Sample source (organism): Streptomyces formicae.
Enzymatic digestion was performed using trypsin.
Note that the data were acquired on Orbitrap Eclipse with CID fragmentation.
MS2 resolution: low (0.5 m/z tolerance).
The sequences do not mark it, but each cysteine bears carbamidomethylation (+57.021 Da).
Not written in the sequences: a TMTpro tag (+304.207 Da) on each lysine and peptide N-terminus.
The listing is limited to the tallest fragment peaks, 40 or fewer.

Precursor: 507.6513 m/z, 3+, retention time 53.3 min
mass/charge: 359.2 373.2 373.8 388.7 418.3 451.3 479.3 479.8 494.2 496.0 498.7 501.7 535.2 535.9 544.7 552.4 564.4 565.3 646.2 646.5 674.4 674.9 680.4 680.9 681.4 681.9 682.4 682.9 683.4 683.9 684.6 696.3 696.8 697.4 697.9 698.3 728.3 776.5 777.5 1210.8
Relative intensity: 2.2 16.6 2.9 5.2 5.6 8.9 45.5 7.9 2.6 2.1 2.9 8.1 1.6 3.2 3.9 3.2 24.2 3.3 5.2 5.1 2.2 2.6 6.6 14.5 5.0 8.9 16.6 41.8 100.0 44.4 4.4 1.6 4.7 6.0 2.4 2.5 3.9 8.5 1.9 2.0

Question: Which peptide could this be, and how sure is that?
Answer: IGNRPDLK 99%

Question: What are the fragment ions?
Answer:
| m/z | ion |
|---|---|
| 451.3 | y1 |
| 564.4 | y2 |
| 776.5 | y4 |
| 388.7 | y4²⁺ |
| 552.4 | y7²⁺ |
| 418.3 | b1 |
| 373.2 | b4²⁺ |
| 479.3 | b6²⁺ |
| 535.9 | b7²⁺ |
| 501.7 | prec-H2O³⁺ |
| 565.3 | y2 M+1 |
| 777.5 | y4 M+1 |